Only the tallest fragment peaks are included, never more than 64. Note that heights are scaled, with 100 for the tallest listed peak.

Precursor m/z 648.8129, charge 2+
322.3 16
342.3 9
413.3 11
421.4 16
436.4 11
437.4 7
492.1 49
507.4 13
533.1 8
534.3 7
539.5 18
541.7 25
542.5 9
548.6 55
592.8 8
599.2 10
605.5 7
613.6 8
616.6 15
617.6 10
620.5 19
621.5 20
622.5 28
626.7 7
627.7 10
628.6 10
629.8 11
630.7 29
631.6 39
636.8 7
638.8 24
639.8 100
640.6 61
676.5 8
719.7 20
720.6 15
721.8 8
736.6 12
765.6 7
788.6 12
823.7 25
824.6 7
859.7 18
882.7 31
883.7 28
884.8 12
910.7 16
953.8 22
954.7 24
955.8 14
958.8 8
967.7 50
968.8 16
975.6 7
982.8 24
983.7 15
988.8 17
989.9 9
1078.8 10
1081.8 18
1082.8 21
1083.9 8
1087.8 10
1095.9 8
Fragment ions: [(322.3, "y2 +FR"), (421.4, "y3 +V"), (534.3, "y4 +I"), (621.5, "y5 +S"), (736.6, "y6 +D"), (823.7, "y7 +S"), (910.7, "y8 +S"), (967.7, "y9 +G"), (1095.9, "y10 +Q"), (548.6, "y10^2"), (605.5, "y11^2 +N"), (676.5, "b7"), (975.6, "b10 +SIV"), (639.8, "parent-18^2"), (824.6, "y7 13C"), (968.8, "y9 13C")]
What it could be:
1) SNQGSSDSIVFR (prob. 99%)
PTMs: none | Formula: C53H85N17O21 | Calculated mass: 1295.6106 Da | Precursor error: +0.5 ppm | Share of listed intensity explained: 31% | Cleavages seen: 10 of 11 | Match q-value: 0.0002 | Protein match: Nudix hydrolase domain-containing protein (SELMODRAFT_110954, D8S7U5) | Organism: Selaginella moellendorffii | Precursor neutral mass: 1295.611 Da

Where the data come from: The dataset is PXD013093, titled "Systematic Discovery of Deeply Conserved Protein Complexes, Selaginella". The sample originates from Selaginella moellendorffii. Proteolytic enzyme: trypsin. Measurements were performed with Orbitrap Fusion Lumos as the instrument. Fragments were measured at unit resolution, so match them within 0.5 m/z.